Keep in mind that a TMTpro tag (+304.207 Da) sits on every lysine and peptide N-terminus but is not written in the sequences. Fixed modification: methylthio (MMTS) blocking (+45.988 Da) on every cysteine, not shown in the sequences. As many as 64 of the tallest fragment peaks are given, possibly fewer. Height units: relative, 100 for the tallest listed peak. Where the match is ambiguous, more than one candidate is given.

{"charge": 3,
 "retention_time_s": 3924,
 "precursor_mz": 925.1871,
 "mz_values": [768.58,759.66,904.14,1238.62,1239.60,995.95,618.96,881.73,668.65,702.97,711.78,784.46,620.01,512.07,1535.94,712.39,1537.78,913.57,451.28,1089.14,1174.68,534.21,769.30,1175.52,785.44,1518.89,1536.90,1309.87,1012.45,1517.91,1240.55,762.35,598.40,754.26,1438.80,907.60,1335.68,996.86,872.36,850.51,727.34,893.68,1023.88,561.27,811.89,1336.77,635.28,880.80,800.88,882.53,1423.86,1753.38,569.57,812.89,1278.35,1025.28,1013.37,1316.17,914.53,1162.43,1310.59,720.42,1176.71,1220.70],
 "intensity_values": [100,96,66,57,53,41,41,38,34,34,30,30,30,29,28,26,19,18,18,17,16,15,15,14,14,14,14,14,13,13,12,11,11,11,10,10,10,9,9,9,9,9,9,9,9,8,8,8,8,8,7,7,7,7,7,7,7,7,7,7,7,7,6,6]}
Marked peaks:
b9++ 768.58
b9-H2O++ 759.66
y8 1238.62
y8 isotope 1239.60
b13++ 995.95
b6++ 618.96
b11++ 881.73
b7++ 668.65
b8-H2O++ 702.97
b8++ 711.78
y4 784.46
b4++ 512.07
b9 1535.94
y11 1537.78
y5 913.57
y1 451.28
y11++ 769.30
y4 isotope 785.44
b9-NH3 1518.89
b9 isotope 1536.90
y6 1012.45
b9-H2O 1517.91
y2 598.40
y10 1438.80
b3 907.60
b7 1335.68
b2 850.51
y3 727.34
b5++ 561.27
b7 isotope 1336.77
y6 isotope 1013.37
y5 isotope 914.53
b16++ 1162.43
y8-H2O 1220.70
Top hit: LKGDVDVSLPEVEGEM(ox)K [firm, 99%]
Elemental formula: C103[13C]21H208N22[15N]6O39S
Monoisotopic mass: 2772.5401 Da
Error: -0.2 ppm
Bond coverage: 14 of 16
From protein: Neuroblast differentiation-associated protein AHNAK (AHNAK, Q09666)
Location: 1337-1353
Taxon: Homo sapiens
Precursor neutral mass: 2772.539 Da
Stretches of unproven order: L1-K2, P10-E11

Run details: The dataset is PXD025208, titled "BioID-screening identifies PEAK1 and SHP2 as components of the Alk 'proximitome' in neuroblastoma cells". Sample from Homo sapiens. Sample details: strain: neuroblastoma cell line expressing inducible ALK-BirA*; material: cells; extract: streptavidin pull-down of biotinylated proteins. Digestion protease: trypsin. Acquisition details: instrument Orbitrap Fusion Lumos, fragmentation CID. Fragments were measured at unit resolution, so match them within 0.5 m/z.